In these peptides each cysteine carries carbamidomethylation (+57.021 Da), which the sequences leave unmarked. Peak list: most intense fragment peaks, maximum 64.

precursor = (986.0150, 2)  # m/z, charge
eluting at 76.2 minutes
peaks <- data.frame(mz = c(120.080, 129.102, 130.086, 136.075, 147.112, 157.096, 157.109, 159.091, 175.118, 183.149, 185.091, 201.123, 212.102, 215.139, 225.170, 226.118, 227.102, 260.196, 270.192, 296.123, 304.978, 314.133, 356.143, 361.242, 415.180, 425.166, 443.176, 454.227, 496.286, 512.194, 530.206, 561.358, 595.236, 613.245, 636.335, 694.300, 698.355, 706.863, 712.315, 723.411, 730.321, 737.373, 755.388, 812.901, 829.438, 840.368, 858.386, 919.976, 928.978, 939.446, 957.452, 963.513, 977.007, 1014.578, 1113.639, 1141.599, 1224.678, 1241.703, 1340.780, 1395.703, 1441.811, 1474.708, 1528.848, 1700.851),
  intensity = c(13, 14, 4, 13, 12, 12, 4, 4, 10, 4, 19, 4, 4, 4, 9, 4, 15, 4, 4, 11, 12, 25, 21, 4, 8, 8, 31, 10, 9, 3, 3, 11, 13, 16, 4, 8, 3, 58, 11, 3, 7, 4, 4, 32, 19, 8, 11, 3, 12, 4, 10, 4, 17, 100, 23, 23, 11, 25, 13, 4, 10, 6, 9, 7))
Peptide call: SPEESTVQVPNLESLTLK (confidence 99%)
Mods: none; Formula: C85H143N21O32; Matched intensity: 63%; Cleavages seen: 12 of 17; Taxon: Mus musculus; Order not fixed by the main ion series: S1-P2, P10-E13, S14-L15
Fragment annotation: 147.112: y1; 260.196: y2; 361.242: y3; 561.358: y5; 1014.578: y9; 1113.639: y10; 1241.703: y11; 1340.780: y12; 1441.811: y13; 1528.848: y14; 185.091: b2; 314.133: b3; 443.176: b4; 530.206: b5; 730.321: b7; 858.386: b8; 957.452: b9; 129.102: y1-H2O; 130.086: y1-NH3; 1224.678: y11-NH3; 296.123: b3-H2O; 425.166: b4-H2O; 512.194: b5-H2O; 613.245: b6-H2O; 712.315: b7-H2O; 840.368: b8-H2O; 939.446: b9-H2O; 157.096: a2; 415.180: a4; 977.007: p-H2O++; 201.123: int. TV; 212.102: int. PN; 215.139: int. LT; 227.102: int. PE; 356.143: int. PEE; 454.227: int. PNLE

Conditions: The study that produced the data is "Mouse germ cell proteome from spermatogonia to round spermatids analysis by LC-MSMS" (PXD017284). The specimen is from Mus musculus. Sample details: material: male germ cells; fraction: fraction 2. The proteins had been digested by trypsin. Spectra were recorded on Q Exactive HF using HCD fragmentation.